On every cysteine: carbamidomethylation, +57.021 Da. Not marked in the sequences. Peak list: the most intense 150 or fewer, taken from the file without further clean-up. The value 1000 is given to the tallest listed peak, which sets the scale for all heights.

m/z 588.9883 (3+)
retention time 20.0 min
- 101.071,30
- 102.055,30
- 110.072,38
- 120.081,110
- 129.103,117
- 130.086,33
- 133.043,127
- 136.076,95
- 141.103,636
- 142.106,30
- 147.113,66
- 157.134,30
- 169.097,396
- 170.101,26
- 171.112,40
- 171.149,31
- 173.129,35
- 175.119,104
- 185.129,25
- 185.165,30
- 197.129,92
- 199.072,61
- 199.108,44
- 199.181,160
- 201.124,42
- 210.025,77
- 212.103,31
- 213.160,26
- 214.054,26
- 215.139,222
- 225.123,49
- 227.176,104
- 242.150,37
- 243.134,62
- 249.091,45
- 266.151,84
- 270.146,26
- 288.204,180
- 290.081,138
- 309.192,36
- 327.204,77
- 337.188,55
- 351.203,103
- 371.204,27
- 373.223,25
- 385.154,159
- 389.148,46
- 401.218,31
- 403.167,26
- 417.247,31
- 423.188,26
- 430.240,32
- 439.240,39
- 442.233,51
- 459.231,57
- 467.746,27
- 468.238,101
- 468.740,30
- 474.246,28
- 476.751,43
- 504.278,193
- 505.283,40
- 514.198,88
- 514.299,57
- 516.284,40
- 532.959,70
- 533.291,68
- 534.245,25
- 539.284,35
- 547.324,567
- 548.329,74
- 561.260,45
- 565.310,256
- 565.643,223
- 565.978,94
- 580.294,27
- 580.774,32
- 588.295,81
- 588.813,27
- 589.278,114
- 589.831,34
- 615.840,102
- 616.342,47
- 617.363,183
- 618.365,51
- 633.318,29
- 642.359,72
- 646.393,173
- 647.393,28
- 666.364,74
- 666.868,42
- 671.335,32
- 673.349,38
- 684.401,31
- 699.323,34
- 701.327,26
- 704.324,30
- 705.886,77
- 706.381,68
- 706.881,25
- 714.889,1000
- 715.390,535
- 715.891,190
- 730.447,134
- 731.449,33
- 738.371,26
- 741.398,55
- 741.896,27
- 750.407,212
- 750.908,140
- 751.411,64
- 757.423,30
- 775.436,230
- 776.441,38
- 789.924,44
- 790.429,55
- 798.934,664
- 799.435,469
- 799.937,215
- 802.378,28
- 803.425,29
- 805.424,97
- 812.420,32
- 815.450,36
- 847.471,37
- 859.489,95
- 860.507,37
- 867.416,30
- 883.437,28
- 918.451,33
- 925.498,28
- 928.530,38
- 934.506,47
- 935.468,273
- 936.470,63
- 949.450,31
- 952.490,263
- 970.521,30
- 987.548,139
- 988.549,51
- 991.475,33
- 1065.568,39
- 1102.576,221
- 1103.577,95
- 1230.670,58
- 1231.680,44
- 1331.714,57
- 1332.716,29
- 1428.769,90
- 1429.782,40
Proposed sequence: APPAPTKDQELLSEIR, probability 0.99
Modified residues: none; Chemical formula: C77H129N21O26; Calculated monoisotopic mass: 1763.9418 Da; Precursor mass error: +0.7 ppm; Share of listed intensity explained: 60%; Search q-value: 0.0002; From protein: Large-conductance mechanosensitive channel (mscL, Q9KLX9); Position in protein: 112-127; Measured neutral mass: 1763.943 Da
Peak annotations: imm(Q) at 101.071, imm(E) at 102.055, a_2 at 141.103, a_2 13C at 142.106, b_2 at 169.097, b_2 13C at 170.101, int PT-CO at 171.112, int LS-CO at 173.129, y_1 at 175.119, int PT at 199.108, int LL-CO at 199.181, int LS at 201.124, int LL at 227.176, b_3 at 266.151, int APT at 270.146, y_2 at 288.204, a_4 at 309.192, int PTK at 327.204, b_4 at 337.188, y_3 at 417.247, int PTKD at 442.233, y_4 at 504.278, y_4 13C at 505.283, y_14+++ at 532.959, y_14+++ 13C at 533.291, y_15+++ at 565.310, y_15+++ 13C at 565.643, y_15+++ 13C2 at 565.978, y_10++ at 615.840, y_10++ 13C at 616.342, y_5 at 617.363, y_5 13C at 618.365, y_11++ at 666.364, y_11++ 13C at 666.868, y_12-H2O++ at 705.886, y_12-H2O++ 13C at 706.381, y_12-H2O++ 13C2 at 706.881, y_12++ at 714.889, y_12++ 13C at 715.390, y_12++ 13C2 at 715.891, y_6 at 730.447, y_6 13C at 731.449, y_13-H2O++ at 741.398, y_13-H2O++ 13C at 741.896, y_13++ at 750.407, y_13++ 13C at 750.908, y_13++ 13C2 at 751.411, y_14-H2O++ at 789.924, y_14-H2O++ 13C at 790.429, y_14++ at 798.934, y_14++ 13C at 799.435, y_14++ 13C2 at 799.937, y_7 at 859.489, y_8-NH3 at 970.521, y_8 at 987.548, y_8 13C at 988.549, y_9 at 1102.576, y_9 13C at 1103.577, y_10 at 1230.670, y_10 13C at 1231.680, y_11 at 1331.714, y_11 13C at 1332.716, y_12 at 1428.769, y_12 13C at 1429.782
Likely also present: ELCEVPVGFK (2+), giving y_1 at 147.113, b_2 at 243.134, y_3 at 351.203, b_3 at 403.167, y_5 at 547.324, y_6 at 646.393, y_7 at 775.436, y_8 at 935.468

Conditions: Material from Vibrio cholerae O1 biovar El Tor str. N16961 was analysed. Conditions of this sample: strain: N16961; material: membrane fraction; fraction: gel band 10. Protein digestion was performed with trypsin. The instrument in this experiment was Orbitrap Fusion Lumos.